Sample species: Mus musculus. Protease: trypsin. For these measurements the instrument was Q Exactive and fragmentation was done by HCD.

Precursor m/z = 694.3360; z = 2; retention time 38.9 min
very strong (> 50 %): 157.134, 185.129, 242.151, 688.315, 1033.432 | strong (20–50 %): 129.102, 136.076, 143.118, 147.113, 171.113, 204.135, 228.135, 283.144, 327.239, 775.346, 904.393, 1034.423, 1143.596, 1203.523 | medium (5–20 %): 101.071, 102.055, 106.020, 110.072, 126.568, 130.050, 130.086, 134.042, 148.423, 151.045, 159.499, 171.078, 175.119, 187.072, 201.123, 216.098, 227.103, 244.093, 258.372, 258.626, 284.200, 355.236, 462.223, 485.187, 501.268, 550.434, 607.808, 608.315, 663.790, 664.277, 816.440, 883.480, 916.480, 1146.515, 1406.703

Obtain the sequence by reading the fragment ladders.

The precursor sits at m/z 694.3360 with charge 2+, so the neutral mass is 1386.657 Da.

y ions, from the C-terminus, starting at water plus a proton (19.018):
y1 147.113: +128.095 = K
y2 204.135: +57.022 = G
y4 462.223: +258.088 = possibly E + E
y6 688.315: +226.092 = a gap consistent with E + P
y7 775.346: +87.031 = S
y8 904.393: +129.047 = E
y9 1033.432: +129.039 = E
y10 1146.515: +113.083 = L/I
y11 1203.523: +57.008 = G
MH+ - last y ion: 184.14 = an unassigned stretch

b series, reading in from the N-terminus, initial value a proton (1.007):
b2 185.129: +184.122 = a gap consistent with A + L/I
b3 242.151: +57.022 = G
b4 355.236: +113.085 = L/I

The steps fix <184.122>GLEES<226.092><258.088>GK, where a mass stands for residues that they leave open. Leu and Ile weigh the same, so both are written L.

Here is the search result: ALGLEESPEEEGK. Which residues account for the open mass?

The gap of 184.122 is AL, calculated 184.121.
The gap of 226.092 is PE, calculated 226.095.
The gap of 258.088 is EE, calculated 258.085.
Calculated mass 1386.651 Da; observed 1386.657 Da.

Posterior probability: 99%
Fragment ions: imm E at 102.055, y1-H2O at 129.102, y1-NH3 at 130.086, int. LG-CO at 143.118, y1 at 147.113, a2 at 157.134, int. LG at 171.113, b2 at 185.129, int. EG at 187.072, y2 at 204.135, int. PE at 227.103, b3 at 242.151, int. LGL at 284.200, a4 at 327.239, b4 at 355.236, y4 at 462.223, int. PEEE at 485.187, y6 at 688.315, y7 at 775.346, y8 at 904.393, y9 at 1033.432, y10 at 1146.515, y11 at 1203.523